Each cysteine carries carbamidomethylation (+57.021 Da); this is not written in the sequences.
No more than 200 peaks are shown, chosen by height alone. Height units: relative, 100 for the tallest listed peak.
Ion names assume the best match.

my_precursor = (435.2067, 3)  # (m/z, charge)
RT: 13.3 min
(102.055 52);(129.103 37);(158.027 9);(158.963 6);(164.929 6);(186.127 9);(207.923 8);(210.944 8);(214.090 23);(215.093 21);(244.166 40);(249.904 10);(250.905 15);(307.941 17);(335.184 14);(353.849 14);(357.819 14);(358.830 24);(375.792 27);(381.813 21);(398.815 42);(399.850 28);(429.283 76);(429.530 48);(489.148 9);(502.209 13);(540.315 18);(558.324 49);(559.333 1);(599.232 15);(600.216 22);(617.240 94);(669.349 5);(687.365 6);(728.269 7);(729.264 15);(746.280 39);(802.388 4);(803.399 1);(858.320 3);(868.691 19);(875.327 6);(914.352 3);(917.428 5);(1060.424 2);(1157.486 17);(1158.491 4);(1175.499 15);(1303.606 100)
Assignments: 244.166: y2+; 429.283: y4+; 558.324: y5+; 687.365: y6+; 802.388: y7+; 917.428: y8+; 1175.499: y10+; 502.209: b4+; 617.240: b5+; 746.280: b6+; 875.327: b7+; 1060.424: b9+; 1157.486: b10+; 129.103: y1-H2O+; 540.315: y5-H2O+; 669.349: y6-H2O+; 335.184: y6-H2O++; 599.232: b5-H2O+; 600.216: b5-NH3+; 728.269: b6-H2O+; 729.264: b6-NH3+; 914.352: b8-H2O+; 429.530: prec-NH3+++; 1303.606: prec+; 489.148: internal-EEDD; 102.055: E immonium; 559.333: y5+ isotope; 1158.491: b10+ isotope
Peptide call: KEEDDEEGKPK
How sure: 0.99
Runners-up: -
Formula: C53H86N14O24; Calculated mass: 1302.5939 Da; Cleavages seen: 8 of 10; Observed mass: 1302.598 Da; Stretches of unproven order: G8-K9

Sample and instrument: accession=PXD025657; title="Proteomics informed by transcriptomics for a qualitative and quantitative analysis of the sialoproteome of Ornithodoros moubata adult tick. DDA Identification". In terms of species, the sample is from Ornithodoros moubata. Recorded for this sample: material: saliva; time: adult. Proteolysis: trypsin. The mass spectrometer used for acquisition was TripleTOF 6600.